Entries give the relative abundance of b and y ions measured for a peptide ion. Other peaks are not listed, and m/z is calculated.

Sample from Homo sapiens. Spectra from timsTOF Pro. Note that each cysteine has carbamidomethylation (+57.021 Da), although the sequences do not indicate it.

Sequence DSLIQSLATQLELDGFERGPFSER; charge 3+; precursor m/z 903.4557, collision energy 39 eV
203.066; 61.6 b2
316.150; 40.4 b3
429.234; 75.5 b4
557.293; 90.1 b5
591.289; 70.2 y10(2+)
644.325; 18.5 b6
757.409; 62.3 b7
826.407; 56.3 y14(2+)
828.446; 62.3 b8
890.437; 35.8 y15(2+)
940.961; 64.9 y16(2+)
976.479; 36.4 y17(2+)
977.480; 49.7 y8
1033.021; 36.4 y18(2+)
1076.537; 100.0 y19(2+)
1140.566; 33.8 y20(2+)
1197.108; 81.4 y21(2+)

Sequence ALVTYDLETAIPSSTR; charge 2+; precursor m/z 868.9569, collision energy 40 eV
284.197; 98.4 b3
385.245; 48.8 b4
450.231; 43.1 y4
547.283; 100.0 y5
548.308; 39.0 b5
660.367; 65.0 y6
663.335; 50.4 b6
731.405; 64.2 y7
776.419; 8.9 b7
832.452; 25.2 y8
905.461; 65.0 b8
961.495; 83.7 y9
1074.579; 35.0 y10
1077.546; 22.8 b10
1189.606; 54.5 y11
1352.669; 45.5 y12
1453.717; 47.1 y13

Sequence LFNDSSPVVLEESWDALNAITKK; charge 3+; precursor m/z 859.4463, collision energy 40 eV
261.160; 42.4 b2
275.208; 78.8 y2
375.203; 84.1 b3
490.230; 18.9 b4
577.262; 49.2 b5
674.420; 49.2 y6
752.886; 69.7 y13(2+)
787.504; 54.5 y7
809.428; 100.0 y14(2+)
858.541; 67.4 y8
858.962; 45.5 y15(2+)
860.415; 74.2 b8
908.496; 44.7 y16(2+)
957.023; 88.6 y17(2+)
973.568; 40.9 y9
1000.539; 43.9 y18(2+)
1044.055; 80.3 y19(2+)
1101.568; 87.9 y20(2+)
1158.589; 66.7 y21(2+)
1246.679; 6.8 y11
1375.722; 25.8 y12
1504.764; 43.2 y13

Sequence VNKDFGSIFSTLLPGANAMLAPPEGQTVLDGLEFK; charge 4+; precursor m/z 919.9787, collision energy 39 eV
411.224; 78.7 y7(2+)
593.329; 28.7 y5
598.801; 28.7 b11(2+)
603.822; 31.4 y11(2+)
655.343; 84.0 b12(2+)
708.356; 49.5 y6
716.870; 54.8 y13(2+)
748.362; 35.6 b7
765.396; 100.0 y14(2+)
800.914; 35.6 y15(2+)
821.440; 53.2 y7
824.441; 44.1 b16(2+)
861.446; 33.0 b8
916.981; 5.3 b18(2+)
920.509; 61.2 y8
958.495; 4.8 y18(2+)
1008.515; 20.2 b9
1021.556; 13.8 y9
1128.073; 25.5 y22(2+)
1149.615; 13.3 y10
1184.615; 58.0 y23(2+)
1309.679; 20.2 b12
1432.732; 17.0 y13
1600.822; 43.6 y15

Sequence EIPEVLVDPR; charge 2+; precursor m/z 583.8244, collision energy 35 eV
272.172; 100.0 y2
486.267; 29.1 y4
599.351; 75.9 y5
698.420; 32.3 y6
827.462; 32.9 y7
924.515; 53.2 y8

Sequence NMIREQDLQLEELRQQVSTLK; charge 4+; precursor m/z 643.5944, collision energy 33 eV
444.206; 62.5 b7(2+)
515.276; 46.5 b4
536.827; 40.4 y9(2+)
547.345; 44.6 y5
601.349; 55.9 y10(2+)
644.318; 22.5 b5
665.870; 100.0 y11(2+)
722.412; 47.4 y12(2+)
786.441; 49.3 y13(2+)
803.462; 19.7 y7
842.983; 48.4 y14(2+)
887.404; 31.9 b7
1000.488; 11.3 b8
1128.547; 28.6 b9

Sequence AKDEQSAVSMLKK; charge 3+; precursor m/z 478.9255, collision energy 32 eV
275.208; 100.0 y2
315.166; 68.8 b3
388.292; 99.2 y3
519.332; 57.8 y4
572.267; 51.6 b5
606.364; 37.5 y5
659.299; 60.9 b6
705.433; 34.4 y6
730.337; 71.9 b7
776.470; 53.1 y7
829.405; 73.4 b8
863.502; 48.4 y8
991.560; 16.4 y9
1235.630; 41.4 y11